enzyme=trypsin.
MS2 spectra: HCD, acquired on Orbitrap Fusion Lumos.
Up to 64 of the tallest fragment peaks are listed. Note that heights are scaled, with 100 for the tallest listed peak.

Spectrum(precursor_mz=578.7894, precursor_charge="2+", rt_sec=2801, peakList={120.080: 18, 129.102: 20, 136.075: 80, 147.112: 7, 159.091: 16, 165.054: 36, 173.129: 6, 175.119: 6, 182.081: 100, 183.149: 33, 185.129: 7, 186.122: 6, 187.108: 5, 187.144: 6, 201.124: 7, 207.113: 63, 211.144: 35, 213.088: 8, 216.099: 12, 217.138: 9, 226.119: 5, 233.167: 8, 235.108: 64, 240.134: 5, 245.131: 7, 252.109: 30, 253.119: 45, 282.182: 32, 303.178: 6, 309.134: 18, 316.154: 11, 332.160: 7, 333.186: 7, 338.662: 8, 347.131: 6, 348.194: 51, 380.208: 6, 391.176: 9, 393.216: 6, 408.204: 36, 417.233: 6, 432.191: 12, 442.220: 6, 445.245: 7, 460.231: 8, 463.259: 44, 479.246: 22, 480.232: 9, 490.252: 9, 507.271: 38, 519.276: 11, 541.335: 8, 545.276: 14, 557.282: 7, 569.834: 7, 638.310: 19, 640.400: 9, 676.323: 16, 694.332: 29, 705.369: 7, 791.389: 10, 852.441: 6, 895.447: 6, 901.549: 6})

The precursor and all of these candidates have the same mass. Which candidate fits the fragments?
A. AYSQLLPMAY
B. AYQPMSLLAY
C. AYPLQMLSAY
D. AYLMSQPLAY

Candidate D.

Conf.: 99%
Annotation: y1 (182.081) | y2 (253.119) | y4 (463.259) | b2 (235.108) | b3 (348.194) | b6 (694.332) | b7 (791.389) | y4-H2O (445.245) | b6-H2O (676.323) | a2 (207.113) | internal PL-CO (183.149) | internal LA (185.129) | internal PL (211.144) | internal SQ (216.099) | internal QP (226.119) | internal PLA (282.182) | imm Y (136.075)